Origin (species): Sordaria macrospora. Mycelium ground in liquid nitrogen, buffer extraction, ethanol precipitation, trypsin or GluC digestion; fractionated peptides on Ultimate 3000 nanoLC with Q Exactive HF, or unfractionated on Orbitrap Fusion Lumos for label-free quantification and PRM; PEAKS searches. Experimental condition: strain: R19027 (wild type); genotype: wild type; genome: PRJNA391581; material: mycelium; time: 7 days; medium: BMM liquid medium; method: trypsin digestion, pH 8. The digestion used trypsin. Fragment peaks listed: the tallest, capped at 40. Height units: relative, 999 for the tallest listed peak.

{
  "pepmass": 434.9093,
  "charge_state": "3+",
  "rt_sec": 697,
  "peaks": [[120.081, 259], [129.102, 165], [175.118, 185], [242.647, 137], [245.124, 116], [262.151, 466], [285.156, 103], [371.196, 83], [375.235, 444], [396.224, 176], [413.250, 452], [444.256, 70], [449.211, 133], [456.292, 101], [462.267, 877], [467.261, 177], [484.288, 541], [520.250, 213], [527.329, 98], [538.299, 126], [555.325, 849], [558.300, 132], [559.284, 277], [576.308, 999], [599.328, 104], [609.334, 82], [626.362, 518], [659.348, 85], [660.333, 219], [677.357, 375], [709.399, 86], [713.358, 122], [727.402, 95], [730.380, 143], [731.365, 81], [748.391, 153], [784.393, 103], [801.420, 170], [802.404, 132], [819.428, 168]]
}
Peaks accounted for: y1 = 175.118 | y2 = 262.151 | y3 = 375.235 | y4 = 462.267 | y5 = 576.308 | y6 = 677.357 | y7 = 748.391 | y8 = 819.428 | b4 = 413.250 | b5 = 484.288 | b5^2 = 242.647 | b6 = 555.325 | b7 = 626.362 | b8 = 727.402 | y2-NH3 = 245.124 | y4-H2O = 444.256 | y5-H2O = 558.300 | y5-NH3 = 559.284 | y6-H2O = 659.348 | y6-NH3 = 660.333 | y7-H2O = 730.380 | y7-NH3 = 731.365 | y8-H2O = 801.420 | y8-NH3 = 802.404 | b4-NH3 = 396.224 | b5-NH3 = 467.261 | b6-NH3 = 538.299 | b7-NH3 = 609.334 | b8-H2O = 709.399 | a5 = 456.292 | a6 = 527.329 | int GNL = 285.156
Sequence: KGNLAAATNSLSR
Confidence: high
Theoretical neutral mass: 1301.7052 Da
Matched intensity: 88%
Organism: Sordaria macrospora
Precursor neutral mass: 1301.706 Da